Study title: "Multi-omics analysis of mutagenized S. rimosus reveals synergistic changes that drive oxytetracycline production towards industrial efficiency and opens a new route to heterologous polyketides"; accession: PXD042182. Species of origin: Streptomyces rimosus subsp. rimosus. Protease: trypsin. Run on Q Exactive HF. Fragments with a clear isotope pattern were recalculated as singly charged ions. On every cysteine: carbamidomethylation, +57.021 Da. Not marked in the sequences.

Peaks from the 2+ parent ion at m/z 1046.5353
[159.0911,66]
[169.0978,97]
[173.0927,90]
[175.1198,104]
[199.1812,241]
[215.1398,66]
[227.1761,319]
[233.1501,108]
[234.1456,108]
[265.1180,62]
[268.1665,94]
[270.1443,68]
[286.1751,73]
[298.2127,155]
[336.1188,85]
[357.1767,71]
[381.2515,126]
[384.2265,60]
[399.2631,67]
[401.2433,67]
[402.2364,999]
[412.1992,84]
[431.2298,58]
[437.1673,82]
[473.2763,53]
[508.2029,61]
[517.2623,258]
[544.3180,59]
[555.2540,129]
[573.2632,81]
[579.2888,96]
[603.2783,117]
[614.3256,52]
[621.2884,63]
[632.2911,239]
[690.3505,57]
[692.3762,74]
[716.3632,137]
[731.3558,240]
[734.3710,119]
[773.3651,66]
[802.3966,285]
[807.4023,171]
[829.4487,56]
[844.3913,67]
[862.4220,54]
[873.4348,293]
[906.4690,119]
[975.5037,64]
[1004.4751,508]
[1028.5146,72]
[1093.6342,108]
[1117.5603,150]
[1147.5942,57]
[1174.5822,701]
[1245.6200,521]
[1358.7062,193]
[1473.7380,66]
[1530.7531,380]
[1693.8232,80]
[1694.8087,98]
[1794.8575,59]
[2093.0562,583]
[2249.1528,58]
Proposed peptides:
- LLATYGDLAGIMAAVDDPASK (prob. 99%)
Chemical formula: C92H150N22O31S
Calculated monoisotopic mass: 2091.0558 Da
Intensity explained: 71%
Backbone bonds with an ion: 17 of 20
Order not fixed by the main ion series: P18-A19, S20-K21
Marked peaks: PA internal = 169.0978; AT internal = 173.0927; a2 = 199.1812; b2 = 227.1761; y2 = 234.1456; TY internal = 265.1180; LAT-H2O internal = 268.1665; LAT internal = 286.1751; b3 = 298.2127; YGD internal = 336.1188; GDLA internal = 357.1767; b4-H2O = 381.2515; y4-H2O = 384.2265; b4 = 399.2631; y4 = 402.2364; TYGD internal = 437.1673; y5 = 517.2623; b5-H2O = 544.3180; y6 = 632.2911; b7-H2O = 716.3632; y7 = 731.3558; b7 = 734.3710; y8 = 802.3966; b8-H2O = 829.4487; y9 = 873.4348; y10 = 1004.4751; y11 = 1117.5603; y12 = 1174.5822; y13 = 1245.6200; y14 = 1358.7062; y15 = 1473.7380; y16 = 1530.7531; y17 = 1693.8232; y18 = 1794.8575